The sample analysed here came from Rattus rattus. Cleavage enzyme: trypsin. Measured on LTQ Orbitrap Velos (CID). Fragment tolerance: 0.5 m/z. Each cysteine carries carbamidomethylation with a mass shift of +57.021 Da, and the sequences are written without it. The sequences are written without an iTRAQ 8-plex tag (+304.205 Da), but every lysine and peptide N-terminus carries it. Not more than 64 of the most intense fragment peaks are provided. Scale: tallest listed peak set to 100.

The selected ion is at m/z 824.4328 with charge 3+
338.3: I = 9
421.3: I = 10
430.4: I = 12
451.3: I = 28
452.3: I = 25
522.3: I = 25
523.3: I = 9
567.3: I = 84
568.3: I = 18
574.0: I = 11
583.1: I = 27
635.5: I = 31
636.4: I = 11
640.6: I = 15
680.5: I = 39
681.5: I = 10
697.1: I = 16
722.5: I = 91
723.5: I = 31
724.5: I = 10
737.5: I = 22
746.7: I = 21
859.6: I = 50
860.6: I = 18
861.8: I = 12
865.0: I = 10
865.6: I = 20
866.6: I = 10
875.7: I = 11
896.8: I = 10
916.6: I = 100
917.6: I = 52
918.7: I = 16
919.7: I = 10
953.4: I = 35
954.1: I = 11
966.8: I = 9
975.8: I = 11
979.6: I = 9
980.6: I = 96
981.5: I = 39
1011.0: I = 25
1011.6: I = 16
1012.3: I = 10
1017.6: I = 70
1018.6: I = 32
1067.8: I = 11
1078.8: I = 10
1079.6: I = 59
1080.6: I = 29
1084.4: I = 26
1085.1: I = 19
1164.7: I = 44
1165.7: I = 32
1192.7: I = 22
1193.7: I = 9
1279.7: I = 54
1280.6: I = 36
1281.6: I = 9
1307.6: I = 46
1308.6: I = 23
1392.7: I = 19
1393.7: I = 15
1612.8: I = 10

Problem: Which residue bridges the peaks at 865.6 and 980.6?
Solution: The spacing of 115.0 matches aspartate (D), whose residue mass is 115.0.

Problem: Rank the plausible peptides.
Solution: FDLGQDVIDFTGHSLALYR
ID confidence: 0.99
Other possibilities: none found

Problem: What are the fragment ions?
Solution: {"338.3": "y2", "451.3": "y3", "522.3": "y4", "635.5": "y5", "722.5": "y6", "859.6": "y7", "430.4": "y7^2+", "916.6": "y8", "1017.6": "y9", "1164.7": "y10", "583.1": "y10^2+", "1279.7": "y11", "640.6": "y11^2+", "1392.7": "y12", "697.1": "y12^2+", "746.7": "y13^2+", "896.8": "y16^2+", "953.4": "y17^2+", "567.3": "b2", "680.5": "b3", "737.5": "b4", "865.6": "b5", "980.6": "b6", "1079.6": "b7", "1192.7": "b8", "1307.6": "b9", "1612.8": "b12", "875.7": "b13^2+", "975.8": "b15^2+", "1067.8": "b17^2+", "574.0": "y10-H2O^2+", "1011.0": "b16^2+ or y18^2+", "523.3": "y4 M+1", "568.3": "b2 M+1", "636.4": "y5 M+1", "681.5": "b3 M+1", "723.5": "y6 M+1", "860.6": "y7 M+1", "866.6": "b5 M+1", "917.6": "y8 M+1", "981.5": "b6 M+1", "1018.6": "y9 M+1", "1080.6": "b7 M+1", "1165.7": "y10 M+1", "1193.7": "b8 M+1", "1280.6": "y11 M+1", "1308.6": "b9 M+1", "1393.7": "y12 M+1"}

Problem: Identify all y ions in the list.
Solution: y2, y3, y4, y5, y6, y7, y8, y9, y10, y11, y12, y13, y16 and y17.

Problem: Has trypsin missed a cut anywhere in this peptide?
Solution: Zero missed sites.